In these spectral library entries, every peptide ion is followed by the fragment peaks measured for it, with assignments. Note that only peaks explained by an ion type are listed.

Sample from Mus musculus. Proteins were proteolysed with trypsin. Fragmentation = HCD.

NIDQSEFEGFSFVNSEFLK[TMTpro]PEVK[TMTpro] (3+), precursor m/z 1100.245
120.081 12 immonium F
199.072 4 internal SE-H2O
200.140 41 a2
202.082 4 internal NS
211.108 4 b2-NH3
217.082 5 internal SE
228.135 24 b2
244.093 17 internal DQ
277.119 7 internal EF
305.215 18 cleaved tag
313.115 12 internal DQS-H2O
326.136 4 b3-NH3
331.125 8 internal DQS
334.141 4 internal FEG
343.162 11 b3
364.151 5 internal SEF
451.321 26 y1
454.193 4 b4-NH3
471.220 4 b4
550.389 14 y2
558.252 4 b5
604.897 11 y5^2
679.433 5 y3
687.296 4 b6
693.462 5 internal FLK[TMTpro]
734.973 5 y7^2
776.485 100 y4
900.031 6 y10^2
900.533 9 y10^2+i
949.569 4 y11^2
1066.617 6 y13^2
1208.787 13 y5
1321.876 5 y6
Probability: 0.99

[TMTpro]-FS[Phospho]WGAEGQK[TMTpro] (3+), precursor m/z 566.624
159.092 4 immonium W
169.061 8 internal EG-H2O
186.088 11 internal GQ
187.072 14 internal EG
201.087 2 internal AE
226.164 3 y1^2
281.680 16 y2-NH3^2
305.215 17 cleaved tag
310.191 7 y3-NH3^2
315.131 4 internal EGQ
374.712 3 y4-NH3^2
424.289 5 a1
451.321 100 y1
452.284 13 b1
521.305 15 b2-H3PO4
561.369 3 y2-H2O
562.353 19 y2-NH3
579.379 20 y2
619.374 3 y3-NH3
636.401 12 y3
707.385 10 b3-H3PO4
747.433 4 y4-H2O
764.406 39 b4-H3PO4
835.443 16 b5-H3PO4
862.382 3 b4
Probability: 0.99